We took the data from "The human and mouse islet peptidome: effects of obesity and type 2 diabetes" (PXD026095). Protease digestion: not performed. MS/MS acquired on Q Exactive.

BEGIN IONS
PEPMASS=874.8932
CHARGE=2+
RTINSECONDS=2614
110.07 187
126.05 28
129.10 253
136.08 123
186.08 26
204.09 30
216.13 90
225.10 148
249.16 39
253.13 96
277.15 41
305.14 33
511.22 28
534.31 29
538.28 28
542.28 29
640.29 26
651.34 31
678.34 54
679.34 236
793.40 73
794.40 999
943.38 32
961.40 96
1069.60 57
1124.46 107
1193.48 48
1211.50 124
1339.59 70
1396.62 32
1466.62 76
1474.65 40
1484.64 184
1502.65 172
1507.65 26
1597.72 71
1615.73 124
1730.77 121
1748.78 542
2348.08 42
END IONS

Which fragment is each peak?
m/z 110.07: Imm-H
m/z 136.08: Imm-Y
m/z 225.10: b2
m/z 511.22: b5
m/z 538.28: y4
m/z 640.29: b6-H2O
m/z 943.38: b9-H2O
m/z 961.40: b9
m/z 1124.46: b10
m/z 1193.48: b11-H2O
m/z 1211.50: b11
m/z 1339.59: b12
m/z 1396.62: y12
m/z 1474.65: a13
m/z 1484.64: b13-H2O
m/z 1502.65: b13
m/z 1507.65: y13-NH3
m/z 1597.72: b14-H2O
m/z 1615.73: b14
m/z 1748.78: parent

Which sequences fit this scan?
{"HSQGTFTSDYSKYLD": "99%"}

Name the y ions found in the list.
y4 and y12.